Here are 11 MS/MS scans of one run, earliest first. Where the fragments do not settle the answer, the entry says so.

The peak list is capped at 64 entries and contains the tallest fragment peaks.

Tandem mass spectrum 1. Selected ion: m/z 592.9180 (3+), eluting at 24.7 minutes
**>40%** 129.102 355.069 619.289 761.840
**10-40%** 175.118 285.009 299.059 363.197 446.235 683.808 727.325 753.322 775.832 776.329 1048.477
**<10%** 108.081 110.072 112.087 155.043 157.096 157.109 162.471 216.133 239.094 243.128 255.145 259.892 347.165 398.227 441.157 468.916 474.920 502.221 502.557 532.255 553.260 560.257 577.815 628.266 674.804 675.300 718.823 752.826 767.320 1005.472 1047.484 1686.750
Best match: GVS[Phospho]SESSGDREKDSTR [0.90]; or GVSS[Phospho]ESSGDREKDSTR [0.10]
The doubt is over which residue is modified.
Error: -0.1 ppm; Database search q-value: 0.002; Taxon: Homo sapiens; Measured neutral mass: 1775.732 Da
Peak labels (top candidate): R-NH3 immonium (112.087), a2 (129.102), b2 (157.096), y1-H2O (157.109), y1 (175.118), y3 (363.197), y7++ (446.235), y9++ (532.255), precursor-H3PO4+++ (560.257), y11++ (619.289), y12-H2O++ (674.804), y12-NH3++ (675.300), y12++ (683.808), y13++ (727.325), b15-H3PO4++ (752.826), y14-H3PO4++ (761.840)

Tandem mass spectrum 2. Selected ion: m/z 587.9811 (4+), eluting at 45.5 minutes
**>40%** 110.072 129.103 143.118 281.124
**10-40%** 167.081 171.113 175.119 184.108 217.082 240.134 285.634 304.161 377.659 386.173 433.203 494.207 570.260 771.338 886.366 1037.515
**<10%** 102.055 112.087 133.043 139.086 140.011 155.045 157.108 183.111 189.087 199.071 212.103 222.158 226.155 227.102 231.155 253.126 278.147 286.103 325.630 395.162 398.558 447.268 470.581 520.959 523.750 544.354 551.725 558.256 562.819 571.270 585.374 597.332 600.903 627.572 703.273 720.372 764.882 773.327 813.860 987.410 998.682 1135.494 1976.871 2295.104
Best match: GLS[Phospho]PNNSGHDSTDTDSNHEER [0.85]; or GLSPNNS[Phospho]GHDSTDTDSNHEER [0.15]
The doubt is over which residue is modified.
Error: +0.6 ppm; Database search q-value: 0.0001; Taxon: Homo sapiens; Measured neutral mass: 2347.895 Da
Peak labels (top candidate): E immonium (102.055), H immonium (110.072), R-NH3 immonium (112.087), a2 (143.118), y1-H2O (157.108), b2 (171.113), y1 (175.119), internal PN-CO (184.108), internal ST (189.087), internal TD-H2O (199.071), internal PN (212.103), internal TD (217.082), b3-H3PO4 (240.134), y4++ (285.634), y2 (304.161), y6-NH3++ (377.659), y6++ (386.173), y3 (433.203), y8++ (494.207), y9++ (551.725), y4 (570.260), y16+++ (600.903), y12++ (703.273), y6 (771.338), y7 (886.366), y8 (987.410)

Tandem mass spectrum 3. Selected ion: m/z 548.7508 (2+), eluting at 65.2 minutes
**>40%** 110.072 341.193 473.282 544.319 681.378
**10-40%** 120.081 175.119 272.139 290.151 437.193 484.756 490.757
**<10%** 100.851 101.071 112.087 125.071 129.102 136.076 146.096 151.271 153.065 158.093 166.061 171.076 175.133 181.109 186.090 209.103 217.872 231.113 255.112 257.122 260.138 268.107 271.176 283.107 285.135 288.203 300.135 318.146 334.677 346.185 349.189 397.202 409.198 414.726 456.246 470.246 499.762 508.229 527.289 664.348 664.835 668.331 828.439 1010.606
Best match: ST[Phospho]FHAGQLR [0.75]; or S[Phospho]TFHAGQLR [0.25]
The doubt is over which residue is modified.
Taxon: Homo sapiens; Measured neutral mass: 1095.487 Da
Peak labels (top candidate): Q immonium (101.071), H immonium (110.072), R-NH3 immonium (112.087), F immonium (120.081), y1-NH3 (158.093), b2-H3PO4 (171.076), y1 (175.119), internal HA-CO (181.109), internal HA (209.103), internal AGQ (257.122), y2-NH3 (271.176), internal FH (285.135), y2 (288.203), b3-H3PO4 (318.146), y6++ (341.193), y7++ (414.726), y8-H3PO4++ (456.246), y4 (473.282), precursor-H3PO4++ (499.762), y5-NH3 (527.289), y5 (544.319), y6-NH3 (664.348), y6 (681.378), y7 (828.439)

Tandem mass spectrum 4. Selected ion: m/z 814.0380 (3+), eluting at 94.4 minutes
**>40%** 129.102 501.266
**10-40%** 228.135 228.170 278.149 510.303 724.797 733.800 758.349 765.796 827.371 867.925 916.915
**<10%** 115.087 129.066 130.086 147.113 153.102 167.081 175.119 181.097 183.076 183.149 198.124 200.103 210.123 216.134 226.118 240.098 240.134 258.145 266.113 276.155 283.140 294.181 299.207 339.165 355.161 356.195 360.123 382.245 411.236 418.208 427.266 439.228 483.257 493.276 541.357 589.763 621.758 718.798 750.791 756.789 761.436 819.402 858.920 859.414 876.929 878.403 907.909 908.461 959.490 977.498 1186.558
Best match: VKAQT[Phospho]PPGPSLSGSKS[Phospho]PC[Carbamidomethyl]PQEK [0.90]
Error: +0.6 ppm; Taxon: Homo sapiens; Measured neutral mass: 2439.092 Da
Peak labels: y1-H2O (129.102), y1-NH3 (130.086), y1 (147.113), internal PQ-CO (198.124), internal AQ (200.103), internal SK (216.134), internal PQ (226.118), b2 (228.170), y2-H2O (258.145), y2 (276.155), b3 (299.207), internal PGPS (339.165), internal PQE (355.161), b4 (427.266), y4-H2O (483.257), y4 (501.266), b5-H3PO4 (510.303), y6 (758.349), b8-H3PO4 (761.436), y16-H3PO4++ (819.402), y7-H3PO4 (827.371), b8 (859.414), y17-H3PO4++ (867.925), y17-H2O++ (907.909), y17++ (916.915), y11-H3PO4 (1186.558)

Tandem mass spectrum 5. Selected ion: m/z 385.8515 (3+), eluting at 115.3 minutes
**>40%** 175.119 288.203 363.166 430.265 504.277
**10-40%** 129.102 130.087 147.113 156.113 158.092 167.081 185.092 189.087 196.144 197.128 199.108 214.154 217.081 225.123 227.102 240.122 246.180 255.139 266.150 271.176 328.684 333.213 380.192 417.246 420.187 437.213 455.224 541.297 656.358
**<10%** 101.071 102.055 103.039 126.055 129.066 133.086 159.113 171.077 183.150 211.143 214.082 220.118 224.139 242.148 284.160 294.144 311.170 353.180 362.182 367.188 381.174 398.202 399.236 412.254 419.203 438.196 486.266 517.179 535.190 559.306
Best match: QLS[Phospho]SGVSEIR [0.70]; or QLSS[Phospho]GVSEIR [0.30]
The doubt is over which residue is modified.
Taxon: Homo sapiens; Measured neutral mass: 1154.533 Da
Peak labels (top candidate): a1 (101.071), E immonium (102.055), y1-NH3 (158.092), y1 (175.119), a2 (214.154), b2-H2O (224.139), b2-NH3 (225.123), b2 (242.148), y2-NH3 (271.176), y2 (288.203), b3-H3PO4 (311.170), b4-H3PO4 (398.202), y3-H2O (399.236), y3 (417.246), b5-H3PO4 (455.224), y4-H2O (486.266), y4 (504.277), b5-H2O (535.190)

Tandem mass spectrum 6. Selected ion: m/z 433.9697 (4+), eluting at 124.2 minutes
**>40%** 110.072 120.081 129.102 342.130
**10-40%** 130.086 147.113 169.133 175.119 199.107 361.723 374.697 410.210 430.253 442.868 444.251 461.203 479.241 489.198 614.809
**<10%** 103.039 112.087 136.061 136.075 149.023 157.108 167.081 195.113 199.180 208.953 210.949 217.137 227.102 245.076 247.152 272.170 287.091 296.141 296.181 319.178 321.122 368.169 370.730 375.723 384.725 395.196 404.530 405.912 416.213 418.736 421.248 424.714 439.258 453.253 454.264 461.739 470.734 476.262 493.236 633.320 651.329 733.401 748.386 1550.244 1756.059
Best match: RRPT[Phospho]SGLHPEDFIK [0.95]; or RRPTS[Phospho]GLHPEDFIK [0.05]
The doubt is over which residue is modified.
Error: +2.3 ppm; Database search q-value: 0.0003; Taxon: Homo sapiens; Measured neutral mass: 1731.850 Da
Peak labels (top candidate): H immonium (110.072), R-NH3 immonium (112.087), F immonium (120.081), y1-H2O (129.102), y1-NH3 (130.086), y1 (147.113), b2++ (157.108), internal PE-CO (199.107), internal PE (227.102), internal ED (245.076), b4-H3PO4++ (247.152), b4++ (296.141), b2-NH3 (296.181), b6-H3PO4++ (319.178), internal PED (342.130), b6++ (368.169), y6++ (374.697), b7-H3PO4++ (375.723), b10+++ (404.530), b7++ (424.714), b11+++ (442.868), b8-H3PO4++ (444.251), internal PEDF (489.198), b8++ (493.236), b11-H3PO4++ (614.809), y5-H2O (633.320), y5 (651.329), y6 (748.386)

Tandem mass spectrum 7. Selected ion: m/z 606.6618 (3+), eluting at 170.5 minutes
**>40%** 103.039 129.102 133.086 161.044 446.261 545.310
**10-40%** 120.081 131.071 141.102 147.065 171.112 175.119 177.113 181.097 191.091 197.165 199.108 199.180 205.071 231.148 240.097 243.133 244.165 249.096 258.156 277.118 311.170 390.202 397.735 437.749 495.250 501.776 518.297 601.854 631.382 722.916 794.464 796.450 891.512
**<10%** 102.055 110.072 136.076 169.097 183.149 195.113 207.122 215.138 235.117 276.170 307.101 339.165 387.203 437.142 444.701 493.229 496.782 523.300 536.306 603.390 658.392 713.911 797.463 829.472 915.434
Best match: KFELLPTPPLS[Phospho]PSRR [0.90]; or KFELLPTPPLSPS[Phospho]RR [0.10]
The doubt is over which residue is modified.
Error: +1.9 ppm; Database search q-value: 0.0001; Taxon: Homo sapiens; Measured neutral mass: 1816.964 Da
Peak labels (top candidate): E immonium (102.055), F immonium (120.081), y1 (175.119), y4++ (258.156), b2 (276.170), b3-H2O (387.203), internal FEL (390.202), y7-H3PO4++ (397.735), y8-H3PO4++ (446.261), y8++ (495.250), y9-H3PO4++ (496.782), b4 (518.297), y10-H3PO4++ (545.310), y11-H3PO4++ (601.854), a5 (603.390), b5 (631.382), y12-H3PO4++ (658.392), y13-H3PO4++ (722.916), y7-H3PO4 (794.464), y14-H3PO4++ (796.450), y8-H3PO4 (891.512)

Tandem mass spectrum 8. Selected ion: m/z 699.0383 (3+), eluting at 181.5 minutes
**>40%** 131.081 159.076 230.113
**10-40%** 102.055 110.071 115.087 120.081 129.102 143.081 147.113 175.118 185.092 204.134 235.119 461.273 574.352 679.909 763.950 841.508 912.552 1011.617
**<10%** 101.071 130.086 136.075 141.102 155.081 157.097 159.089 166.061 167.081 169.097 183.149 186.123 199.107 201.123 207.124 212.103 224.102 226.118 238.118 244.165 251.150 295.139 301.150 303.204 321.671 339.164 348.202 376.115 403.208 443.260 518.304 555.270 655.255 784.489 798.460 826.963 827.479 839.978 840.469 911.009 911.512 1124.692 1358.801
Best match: SAAATS[Phospho]PAPHLVAGPLLGTVGK [0.98]
Error: +2.7 ppm; Taxon: Homo sapiens; Measured neutral mass: 2094.093 Da
Peak labels: H immonium (110.071), internal AA-CO (115.087), y1-H2O (129.102), y1-NH3 (130.086), a2 (131.081), internal PA-CO (141.102), internal AA (143.081), y1 (147.113), internal GP (155.081), internal VG (157.097), b2 (159.076), internal PA (169.097), y2-H2O (186.123), internal TV (201.123), y2 (204.134), internal PH-CO (207.124), b3-H2O (212.103), internal AGP (226.118), b3 (230.113), internal PH (235.119), internal HL (251.150), b4 (301.150), y3 (303.204), internal PHL (348.202), internal PAPH (403.208), y5-H2O (443.260), y5 (461.273), internal PHLVA (518.304), y6 (574.352), y14++ (679.909), y16++ (763.950), y8 (784.489), y17-H3PO4++ (798.460), y9 (841.508), y10 (912.552), y11 (1011.617), y12 (1124.692), y14 (1358.801)

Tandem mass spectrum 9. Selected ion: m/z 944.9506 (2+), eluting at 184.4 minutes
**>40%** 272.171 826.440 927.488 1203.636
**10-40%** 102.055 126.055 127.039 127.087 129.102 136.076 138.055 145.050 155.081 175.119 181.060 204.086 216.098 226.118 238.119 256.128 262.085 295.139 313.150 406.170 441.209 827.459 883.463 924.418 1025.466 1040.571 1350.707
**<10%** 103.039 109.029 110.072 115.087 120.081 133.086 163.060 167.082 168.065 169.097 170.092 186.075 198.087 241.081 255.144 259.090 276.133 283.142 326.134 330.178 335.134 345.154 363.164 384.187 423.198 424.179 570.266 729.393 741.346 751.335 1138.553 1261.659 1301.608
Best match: GPASQFYITPSTSLS[Phospho]PR [0.85]; or GPASQFYITPSTS[Phospho]LSPR [0.10]
The doubt is over which residue is modified.
Error: +5.2 ppm; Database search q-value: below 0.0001; Taxon: Homo sapiens; Measured neutral mass: 1887.887 Da
Peak labels (top candidate): F immonium (120.081), a2 (127.087), Y immonium (136.076), b2 (155.081), internal PA (169.097), y1 (175.119), internal SQ-H2O (198.087), internal SQ (216.098), b3 (226.118), internal PAS-H2O (238.119), y2-NH3 (255.144), internal PAS (256.128), y2 (272.171), internal QF (276.133), b4-H2O (295.139), b4 (313.150), internal SQF-H2O (345.154), internal SQF (363.164), internal PASQ (384.187), b5-H2O (423.198), b5-NH3 (424.179), b5 (441.209), b6-H2O (570.266), y7-H3PO4 (729.393), b7 (751.335), y8-H3PO4 (826.440), y8 (924.418), y9-H3PO4 (927.488), y9 (1025.466), y10-H3PO4 (1040.571), y10 (1138.553), y11-H3PO4 (1203.636), y11 (1301.608), y12-H3PO4 (1350.707)

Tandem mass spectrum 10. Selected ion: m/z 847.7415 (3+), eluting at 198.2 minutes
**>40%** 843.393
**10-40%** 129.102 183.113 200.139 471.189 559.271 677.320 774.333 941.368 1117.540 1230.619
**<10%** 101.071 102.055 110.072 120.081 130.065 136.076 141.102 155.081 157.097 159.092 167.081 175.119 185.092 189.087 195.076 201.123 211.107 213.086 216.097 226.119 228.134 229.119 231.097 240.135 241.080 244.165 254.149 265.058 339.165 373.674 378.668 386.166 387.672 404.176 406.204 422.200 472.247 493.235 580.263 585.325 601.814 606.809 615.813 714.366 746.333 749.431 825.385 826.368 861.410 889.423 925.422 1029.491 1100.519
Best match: TSNTLEKDLDLLASVPS[Phospho]PSSSGSR [0.99]
Error: +0.8 ppm; Taxon: Homo sapiens; Measured neutral mass: 2540.203 Da
Peak labels: E immonium (102.055), internal PS-CO (157.097), internal PS-H2O (167.081), y1 (175.119), internal PS (185.092), b2 (189.087), internal DL-CO (201.123), internal NT (216.097), internal DL (229.119), internal PS[Phospho] (265.058), y7++ (339.165), y8-H3PO4++ (373.674), b4-H2O (386.166), b4 (404.176), y4 (406.204), y9-H3PO4++ (422.200), y9++ (471.189), y5 (493.235), b10++ (559.271), y6 (580.263), b11-H2O++ (606.809), b11++ (615.813), y7 (677.320), y9-H3PO4 (843.393), b8 (889.423), y9 (941.368), y11-H3PO4 (1029.491), b10 (1117.540), b11 (1230.619)

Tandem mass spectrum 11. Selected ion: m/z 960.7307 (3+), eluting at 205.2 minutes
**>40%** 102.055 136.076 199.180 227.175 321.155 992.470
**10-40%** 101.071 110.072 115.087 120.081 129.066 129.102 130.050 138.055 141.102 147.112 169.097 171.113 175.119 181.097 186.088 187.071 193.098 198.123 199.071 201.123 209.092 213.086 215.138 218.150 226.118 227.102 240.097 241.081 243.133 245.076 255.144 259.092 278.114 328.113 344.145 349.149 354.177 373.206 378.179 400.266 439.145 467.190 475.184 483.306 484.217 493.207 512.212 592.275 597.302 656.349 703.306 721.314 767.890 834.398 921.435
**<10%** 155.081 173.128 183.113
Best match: AGGYYLEEDTLS[Phospho]EGS[Phospho]GVASLEVDC[Carbamidomethyl]AK [0.60]; or AGGYYLEEDT[Phospho]LSEGS[Phospho]GVASLEVDC[Carbamidomethyl]AK [0.20]; or AGGYYLEEDT[Phospho]LS[Phospho]EGSGVASLEVDC[Carbamidomethyl]AK [0.10]
The doubt is over which residue is modified.
Taxon: Homo sapiens; Measured neutral mass: 2879.170 Da
Peak labels (top candidate): a2 (101.071), E immonium (102.055), b2 (129.066), y1-H2O (129.102), Y immonium (136.076), y1 (147.112), b3 (186.088), y2-NH3 (201.123), y2 (218.150), internal GGY (278.114), a4 (321.155), internal EVD (344.145), b4 (349.149), y3 (378.179), a5 (484.217), y4 (493.207), b5 (512.212), y5 (592.275), y6-H2O (703.306), y6 (721.314), y7 (834.398), y8 (921.435), y9 (992.470)

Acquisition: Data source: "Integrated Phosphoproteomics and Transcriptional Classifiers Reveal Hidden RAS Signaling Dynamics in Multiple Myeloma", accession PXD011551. Taxon: Homo sapiens. Sample conditions: health: multiple myeloma; strain: AMO-1; extract: phosphopeptide enrichment (Fe3+-IMAC). Enzyme: trypsin. Fragmentation by HCD; spectra measured on Q Exactive Plus.